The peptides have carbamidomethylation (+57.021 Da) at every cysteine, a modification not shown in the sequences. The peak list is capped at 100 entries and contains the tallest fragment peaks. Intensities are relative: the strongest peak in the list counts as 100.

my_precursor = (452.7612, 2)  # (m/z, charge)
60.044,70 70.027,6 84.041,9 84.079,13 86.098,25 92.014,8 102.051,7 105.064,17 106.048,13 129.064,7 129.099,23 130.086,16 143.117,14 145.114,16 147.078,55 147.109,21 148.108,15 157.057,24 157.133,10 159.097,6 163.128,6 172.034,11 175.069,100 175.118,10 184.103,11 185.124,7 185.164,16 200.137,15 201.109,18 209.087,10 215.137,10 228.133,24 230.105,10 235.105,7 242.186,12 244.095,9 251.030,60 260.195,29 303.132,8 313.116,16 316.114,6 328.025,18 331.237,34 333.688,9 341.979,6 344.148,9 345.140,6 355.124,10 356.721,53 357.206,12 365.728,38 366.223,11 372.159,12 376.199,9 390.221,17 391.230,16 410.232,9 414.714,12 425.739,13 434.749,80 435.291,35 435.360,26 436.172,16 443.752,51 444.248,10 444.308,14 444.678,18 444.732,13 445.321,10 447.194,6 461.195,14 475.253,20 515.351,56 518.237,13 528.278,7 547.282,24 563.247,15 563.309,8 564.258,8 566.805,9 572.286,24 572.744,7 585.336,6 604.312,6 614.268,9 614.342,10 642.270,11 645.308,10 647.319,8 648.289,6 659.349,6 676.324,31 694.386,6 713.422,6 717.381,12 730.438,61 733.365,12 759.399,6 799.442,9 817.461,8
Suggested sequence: SSSQAIALK (90%)
Modifications: none; Chemical formula: C38H69N11O14; Monoisotopic mass: 903.5025 Da; Matched intensity: 38%; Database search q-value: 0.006; Residues the ladder does not order: S3-Q4, I6-A7, L8-K9
Annotated peaks: 260.195 -> y2 | 444.308 -> y4 | 515.351 -> y5 | 730.438 -> y7 | 365.728 -> y7^2+ | 817.461 -> y8 | 175.069 -> b2 | 461.195 -> b5 | 645.308 -> b7 | 130.086 -> y1-17 | 242.186 -> y2-18 | 713.422 -> y7-17 | 356.721 -> y7-18^2+ | 357.206 -> y7-17^2+ | 157.057 -> b2-18 | 244.095 -> b3-18 | 60.044 -> a1 | 147.078 -> a2 | 443.752 -> prec-18^2+ | 84.079 -> imm K-17 | 86.098 -> imm L/I

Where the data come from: Taxonomy: Morus alba. Sample conditions: material: suspension culture cells; extract: total protein, phenol extraction, tryptic digest. Cleavage enzyme: trypsin. For these measurements the instrument was 6550 iFunnel Q-TOF LC/MS and fragmentation was done by CID.